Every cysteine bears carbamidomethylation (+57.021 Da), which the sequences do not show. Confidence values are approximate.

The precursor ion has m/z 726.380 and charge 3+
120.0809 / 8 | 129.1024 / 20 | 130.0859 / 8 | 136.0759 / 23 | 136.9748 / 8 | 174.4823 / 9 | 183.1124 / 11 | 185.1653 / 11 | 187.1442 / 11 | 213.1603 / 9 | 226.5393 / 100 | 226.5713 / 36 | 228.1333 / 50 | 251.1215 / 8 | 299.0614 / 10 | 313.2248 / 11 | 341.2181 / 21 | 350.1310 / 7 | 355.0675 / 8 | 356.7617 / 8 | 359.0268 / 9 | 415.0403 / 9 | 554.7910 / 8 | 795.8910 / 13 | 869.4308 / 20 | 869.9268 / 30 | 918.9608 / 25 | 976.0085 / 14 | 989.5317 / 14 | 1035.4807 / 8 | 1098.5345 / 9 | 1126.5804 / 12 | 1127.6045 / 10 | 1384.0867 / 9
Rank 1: AGVLVFSDYVHTDGDLKNVK
Reliability: 90%
Alternative assignments: none
PTMs: none; Elemental formula: C98H153N25O31; Calculated mass: 2176.1164 Da; Cleavages seen: 6 of 19; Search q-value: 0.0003; Source protein: Dipeptidyl-peptidase V (FOMPIDRAFT_96641, S8EPY5); Position in protein: 146-165
Peak identities: Imm-F (120.0809) | y1-H2O+ (129.1024) | y1-NH3+ (130.0859) | Imm-Y (136.0759) | b3+ (228.1333) | a4+ (313.2248) | b4+ (341.2181) | y10-H2O++ (554.7910) | y14++ (795.8910) | y15++ (869.4308) | y15++ isotope (869.9268) | y16++ (918.9608) | y9+ (989.5317) | y10+ (1126.5804)

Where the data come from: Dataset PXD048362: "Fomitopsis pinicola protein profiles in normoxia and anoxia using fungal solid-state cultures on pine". In terms of species, the sample is from Fomitopsis pinicola. Cleaved with trypsin. Note that the instrument was Orbitrap Exploris 480.